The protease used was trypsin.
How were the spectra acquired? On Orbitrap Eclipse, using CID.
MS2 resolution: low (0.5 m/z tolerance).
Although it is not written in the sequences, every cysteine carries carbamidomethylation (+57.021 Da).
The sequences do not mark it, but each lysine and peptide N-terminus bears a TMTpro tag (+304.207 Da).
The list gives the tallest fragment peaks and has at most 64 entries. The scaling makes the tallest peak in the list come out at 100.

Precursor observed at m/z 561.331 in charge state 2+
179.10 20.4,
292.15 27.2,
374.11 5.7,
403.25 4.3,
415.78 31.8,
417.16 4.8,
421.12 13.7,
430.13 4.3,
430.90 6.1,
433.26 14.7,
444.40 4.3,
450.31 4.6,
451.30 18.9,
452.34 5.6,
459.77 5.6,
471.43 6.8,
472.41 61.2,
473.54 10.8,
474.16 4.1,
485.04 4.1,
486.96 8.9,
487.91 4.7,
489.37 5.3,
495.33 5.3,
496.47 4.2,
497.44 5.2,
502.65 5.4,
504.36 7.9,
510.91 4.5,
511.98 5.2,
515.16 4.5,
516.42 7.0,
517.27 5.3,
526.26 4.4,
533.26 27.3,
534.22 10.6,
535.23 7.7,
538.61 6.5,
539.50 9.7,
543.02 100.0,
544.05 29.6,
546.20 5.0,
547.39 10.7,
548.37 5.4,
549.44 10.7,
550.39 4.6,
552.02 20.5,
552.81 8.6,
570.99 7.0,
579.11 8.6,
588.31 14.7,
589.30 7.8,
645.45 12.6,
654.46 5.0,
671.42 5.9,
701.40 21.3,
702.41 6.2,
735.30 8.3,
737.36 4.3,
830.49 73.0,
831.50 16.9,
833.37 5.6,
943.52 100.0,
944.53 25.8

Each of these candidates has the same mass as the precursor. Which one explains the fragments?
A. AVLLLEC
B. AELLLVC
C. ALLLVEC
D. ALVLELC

Result: D, ALVLELC.

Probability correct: 98%
What each peak is: y(1) (179.10); y(2) (292.15); y(3) (421.12); b(2)-H2O (471.43); b(2) (489.37); y(4) (534.22); b(3) (588.31); b(4) (701.40); b(4) M+1 (702.41); b(5) (830.49); b(5) M+1 (831.50); b(6) (943.52); b(6) M+1 (944.53)